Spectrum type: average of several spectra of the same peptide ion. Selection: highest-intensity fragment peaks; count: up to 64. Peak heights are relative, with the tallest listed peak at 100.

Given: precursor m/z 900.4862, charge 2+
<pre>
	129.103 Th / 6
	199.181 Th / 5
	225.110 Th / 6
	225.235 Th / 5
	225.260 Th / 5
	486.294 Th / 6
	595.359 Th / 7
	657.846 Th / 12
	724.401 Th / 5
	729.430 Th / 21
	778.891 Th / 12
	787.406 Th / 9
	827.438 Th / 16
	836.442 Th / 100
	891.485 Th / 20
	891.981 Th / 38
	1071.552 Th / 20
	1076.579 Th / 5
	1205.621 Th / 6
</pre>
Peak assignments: 486.29 = y_4, 729.43 = y_6, 1076.58 = y_9, 1205.62 = y_10, 787.41 = y_13^2, 595.36 = b_5, 724.40 = b_6, 1071.55 = b_9, 657.85 = b_11^2, 827.44 = b_14^2, 129.10 = y_1-H2O, 778.89 = y_13-NH3^2, 199.18 = a_2, 891.49 = p-H2O^2, 891.98 = p-NH3^2
Shortlist: {"ILPRDEFAESRPLEK": "good"}
Elemental formula: C80H130N22O25; Calculated monoisotopic mass: 1798.9577 Da; Share of listed intensity explained: 62%; Bonds covered: 6 of 14

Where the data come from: Sample organism: Escherichia coli. Fragmentation was carried out by HCD.